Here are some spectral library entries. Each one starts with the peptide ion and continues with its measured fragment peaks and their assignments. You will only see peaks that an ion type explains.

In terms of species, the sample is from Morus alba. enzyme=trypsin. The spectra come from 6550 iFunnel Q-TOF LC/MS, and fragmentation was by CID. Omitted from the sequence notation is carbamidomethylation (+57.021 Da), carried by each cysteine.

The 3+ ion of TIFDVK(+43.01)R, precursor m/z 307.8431
72.080  31 V immonium
86.095  24 L/I immonium
120.080  26 F immonium
165.097  13 y2-NH3 2+
175.120  4 y1
187.143  100 a2
215.140  21 b2
329.189  44 y2-NH3
346.218  12 y2
410.734  7 y6 2+
477.229  6 b4
543.298  6 y4-NH3
560.311  5 y4
690.362  31 y5-NH3
Posterior probability: 90%

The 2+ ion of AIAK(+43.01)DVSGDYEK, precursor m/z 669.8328
72.080  11 V immonium
84.080  67 K-NH3 immonium
86.096  30 L/I immonium
129.101  21 y1-H2O
157.133  100 a2
185.125  41 b2
341.140  13 y6-NH3 2+
439.220  13 y3
525.264  9 b5-NH3
554.238  9 y4
569.254  34 y10-NH3 2+
577.764  32 y10 2+
611.261  21 y5
661.313  15 parent-NH3 2+
661.811  21 parent-NH3 2+ 13C
698.292  39 y6
912.384  38 y8
1083.486  10 y9
1137.509  33 y10-NH3
1175.505  8 b11-NH3
Posterior probability: 90%

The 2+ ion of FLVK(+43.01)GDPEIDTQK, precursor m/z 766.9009
70.064  100 P immonium
72.080  48 V immonium
86.094  42 L/I immonium
129.101  41 y1-H2O
147.112  30 y1
261.159  87 b2
491.241  48 y4
514.298  46 b4-NH3
531.334  75 b4
628.302  40 y11-NH3 2+
636.818  32 y11 2+
686.340  34 b6-NH3
758.384  60 parent-NH3 2+
830.417  51 y7
945.461  53 y8
1002.470  54 y9
1156.530  61 y10-NH3
1173.577  36 y10
Posterior probability: 90%